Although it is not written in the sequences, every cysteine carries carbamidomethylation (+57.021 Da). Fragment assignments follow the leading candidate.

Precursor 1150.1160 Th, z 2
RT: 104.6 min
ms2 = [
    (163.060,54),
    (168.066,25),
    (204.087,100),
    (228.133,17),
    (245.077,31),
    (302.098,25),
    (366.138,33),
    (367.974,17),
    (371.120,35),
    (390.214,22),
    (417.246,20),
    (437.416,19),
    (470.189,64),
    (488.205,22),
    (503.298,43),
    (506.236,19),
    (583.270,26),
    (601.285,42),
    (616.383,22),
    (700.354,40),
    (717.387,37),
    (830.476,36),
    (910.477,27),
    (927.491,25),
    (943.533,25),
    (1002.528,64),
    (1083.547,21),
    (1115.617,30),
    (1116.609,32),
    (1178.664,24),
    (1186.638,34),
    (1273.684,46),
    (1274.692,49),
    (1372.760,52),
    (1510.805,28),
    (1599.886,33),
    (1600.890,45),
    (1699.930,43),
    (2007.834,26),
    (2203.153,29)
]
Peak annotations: 390.214 (y3 +GWK), 503.298 (y4 +L), 616.383 (y5 +I), 1002.528 (y9), 1115.617 (y10 +I), 1186.638 (y11 +A), 1273.684 (y12 +S), 1372.760 (y13 +V), 1599.886 (y15 +QV), 245.077 (b2 +DE), 302.098 (b3 +G), 488.205 (b5 +SV), 601.285 (b6 +L), 700.354 (b7 +V), 927.491 (b9 +QV), 371.120 (b4-18), 470.189 (b5-18), 583.270 (b6-18), 228.133 (internal VQ), 1274.692 (y12 M+1), 1600.890 (y15 M+1)
Sequences that fit:
#1 DEGSVLVQVVSAIGEEAILGWK | 0.99
Calculated mass: 2298.2107 Da | Share of listed intensity explained: 55% | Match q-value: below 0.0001 | Neutral mass: 2298.217 Da | Order not fixed by the main ion series: D1-E2, S4-V5, Q8-V9, G14-A17, G20-K22

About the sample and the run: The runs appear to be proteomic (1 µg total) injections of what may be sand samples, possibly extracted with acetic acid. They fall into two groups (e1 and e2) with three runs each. Protein digestion was performed with trypsin. Peptides were fragmented with HCD.